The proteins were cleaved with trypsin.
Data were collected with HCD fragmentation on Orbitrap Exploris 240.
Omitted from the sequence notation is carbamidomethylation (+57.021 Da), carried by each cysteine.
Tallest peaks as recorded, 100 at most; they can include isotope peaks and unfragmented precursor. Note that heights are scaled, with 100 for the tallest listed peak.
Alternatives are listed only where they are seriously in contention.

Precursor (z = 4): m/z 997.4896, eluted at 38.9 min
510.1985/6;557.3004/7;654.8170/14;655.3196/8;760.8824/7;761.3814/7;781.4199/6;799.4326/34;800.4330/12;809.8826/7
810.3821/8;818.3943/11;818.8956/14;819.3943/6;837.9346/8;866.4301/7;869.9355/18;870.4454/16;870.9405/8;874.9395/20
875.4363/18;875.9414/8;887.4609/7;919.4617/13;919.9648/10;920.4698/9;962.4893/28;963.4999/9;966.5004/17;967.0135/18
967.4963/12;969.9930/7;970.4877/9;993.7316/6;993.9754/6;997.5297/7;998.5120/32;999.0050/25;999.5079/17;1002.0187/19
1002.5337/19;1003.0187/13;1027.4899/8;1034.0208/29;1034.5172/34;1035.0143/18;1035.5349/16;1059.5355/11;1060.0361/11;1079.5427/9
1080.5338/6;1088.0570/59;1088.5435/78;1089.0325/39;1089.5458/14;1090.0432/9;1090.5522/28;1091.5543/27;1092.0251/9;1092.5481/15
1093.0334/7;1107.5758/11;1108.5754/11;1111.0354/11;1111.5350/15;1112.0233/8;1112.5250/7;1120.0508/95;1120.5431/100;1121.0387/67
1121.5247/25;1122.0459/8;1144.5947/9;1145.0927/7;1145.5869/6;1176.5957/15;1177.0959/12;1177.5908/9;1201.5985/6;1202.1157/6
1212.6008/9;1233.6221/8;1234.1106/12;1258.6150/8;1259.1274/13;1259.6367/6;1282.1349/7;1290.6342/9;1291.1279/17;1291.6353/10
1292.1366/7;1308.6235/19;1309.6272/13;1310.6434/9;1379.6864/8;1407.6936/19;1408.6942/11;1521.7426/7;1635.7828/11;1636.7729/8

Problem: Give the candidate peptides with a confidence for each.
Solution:
1) DIATRLEYQW(+31.99)VNNIGDAGTVGTRPDNGM(+15.99)LSLGVSYR	0.90

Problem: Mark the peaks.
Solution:
m/z 1120.5431: y22++ isotope
m/z 1120.0508: y22++
m/z 1121.0387: y22++ 2nd isotope
m/z 799.4326: b7
m/z 1034.5172: y20++ isotope
m/z 1034.0208: y20++
m/z 1090.5522: b9
m/z 962.4893: b8
m/z 1091.5543: b9 isotope
m/z 874.9395: b14++
m/z 1002.0187: y20-CH4SO++
m/z 1407.6936: b11
m/z 1308.6235: b10
m/z 1035.0143: y20++ 2nd isotope
m/z 869.9355: y16++
m/z 875.4363: b14++ isotope
m/z 1291.1279: y25++ isotope
m/z 1176.5957: y23++
m/z 1092.5481: b9 2nd isotope
m/z 1111.5350: y22-H2O++ isotope
m/z 818.8956: b13++ isotope
m/z 654.8170: b10++
m/z 1309.6272: b10 isotope
m/z 919.4617: y17++
m/z 1177.0959: y23++ isotope
m/z 800.4330: b7 isotope
m/z 1111.0354: y22-H2O++
m/z 818.3943: b13++
m/z 1408.6942: b11 isotope
m/z 1635.7828: b13
m/z 1291.6353: y25++ 2nd isotope
m/z 919.9648: y17++ isotope
m/z 1290.6342: y25++
m/z 920.4698: y17++ 2nd isotope
m/z 1144.5947: y23-CH4SO++
m/z 1212.6008: y11
m/z 963.4999: b8 isotope
m/z 970.4877: y18++ isotope
m/z 1177.5908: y23++ 2nd isotope
m/z 1379.6864: b25-NH3++
m/z 1636.7729: b13 isotope
m/z 655.3196: b10++ isotope
m/z 810.3821: b13-NH3++ isotope
m/z 837.9346: y16-CH4SO++
m/z 1233.6221: y24++
m/z 875.9414: b14++ 2nd isotope
m/z 1292.1366: y25++ 3rd isotope
m/z 866.4301: b14-NH3++
m/z 887.4609: b24+++
m/z 1521.7426: b12
m/z 969.9930: y18++
m/z 557.3004: b5
m/z 809.8826: b13-NH3++
m/z 1145.0927: y23-CH4SO++ isotope
m/z 1282.1349: b23++
m/z 781.4199: y7
m/z 819.3943: b13++ 2nd isotope
m/z 1145.5869: y23-CH4SO++ 2nd isotope
m/z 510.1985: internal-YQW(+31.99)

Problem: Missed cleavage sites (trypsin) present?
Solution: The peptide has 1, after R5.

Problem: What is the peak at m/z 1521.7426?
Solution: Ion b12 is the peak at m/z 1521.7426: the first 12 residues (DIATRLEYQWVN), charge 1+.